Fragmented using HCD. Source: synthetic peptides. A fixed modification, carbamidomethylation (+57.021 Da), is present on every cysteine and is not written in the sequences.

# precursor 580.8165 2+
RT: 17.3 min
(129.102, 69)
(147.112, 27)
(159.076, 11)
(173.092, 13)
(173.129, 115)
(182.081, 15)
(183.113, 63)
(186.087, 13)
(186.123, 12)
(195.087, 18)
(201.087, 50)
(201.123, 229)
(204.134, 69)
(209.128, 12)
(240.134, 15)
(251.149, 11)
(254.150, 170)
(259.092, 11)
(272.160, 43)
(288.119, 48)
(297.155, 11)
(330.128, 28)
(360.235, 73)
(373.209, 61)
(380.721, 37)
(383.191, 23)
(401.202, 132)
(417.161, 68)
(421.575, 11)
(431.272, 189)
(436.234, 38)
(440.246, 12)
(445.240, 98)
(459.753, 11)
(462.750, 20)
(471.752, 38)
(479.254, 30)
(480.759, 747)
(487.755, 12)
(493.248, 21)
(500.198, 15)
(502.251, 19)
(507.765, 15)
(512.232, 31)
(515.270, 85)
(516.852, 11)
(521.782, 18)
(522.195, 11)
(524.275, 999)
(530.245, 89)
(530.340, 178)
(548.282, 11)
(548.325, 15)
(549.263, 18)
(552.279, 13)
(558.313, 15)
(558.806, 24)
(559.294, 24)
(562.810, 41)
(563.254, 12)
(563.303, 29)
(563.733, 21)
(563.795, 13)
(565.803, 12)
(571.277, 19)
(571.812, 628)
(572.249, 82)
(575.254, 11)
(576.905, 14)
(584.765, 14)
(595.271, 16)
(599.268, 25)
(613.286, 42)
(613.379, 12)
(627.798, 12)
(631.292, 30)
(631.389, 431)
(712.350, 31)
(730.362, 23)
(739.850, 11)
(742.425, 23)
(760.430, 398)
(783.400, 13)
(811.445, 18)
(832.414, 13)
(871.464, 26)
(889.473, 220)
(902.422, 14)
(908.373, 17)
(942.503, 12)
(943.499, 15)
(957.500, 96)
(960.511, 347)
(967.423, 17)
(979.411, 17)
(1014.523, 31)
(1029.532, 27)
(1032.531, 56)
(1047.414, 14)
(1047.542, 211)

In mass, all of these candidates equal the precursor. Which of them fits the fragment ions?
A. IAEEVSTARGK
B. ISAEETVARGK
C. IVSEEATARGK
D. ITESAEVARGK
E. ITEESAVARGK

The answer is B. Matched b and y ions by option: 11 for A, 24 for B, 11 for C, 14 for D and 13 for E.

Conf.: very high, 99%
Matched peaks: 524.275: y10^2+; 480.759: y9^2+; 571.812: prec-18^2+; 631.389: y6; 760.430: y7; 960.511: y9; 201.123: b2; 889.473: y8; 1047.542: y10; 431.272: y4; 530.340: y5; 254.150: b3-18; 401.202: b4; 173.129: a2; 445.240: y8^2+; 957.500: b9; 530.245: b5; 515.270: y10-18^2+; 360.235: y3; 129.102: y1-18; 204.134: y2; 417.161: internal-SAEE; 183.113: b2-18; 373.209: a4; 201.087: internal-AE; 288.119: internal-SAE; 272.160: b3; 613.286: b6-18; 471.752: y9-18^2+; 436.234: y8-18^2+; 380.721: y7^2+; 712.350: b7-18; 512.232: b5-18; 1014.523: b10; 631.292: b6; 479.254: b9^2+; 330.128: internal-AEE; 147.112: y1; 1029.532: y10-18; 871.464: y8-18; 730.362: b7; 383.191: b4-18; 742.425: y7-18; 502.251: a5; 507.765: b10^2+; 173.092: internal-AE-28; 186.123: y2-18; 613.379: y6-18; 942.503: y9-18; 259.092: internal-EE; 159.076: internal-SA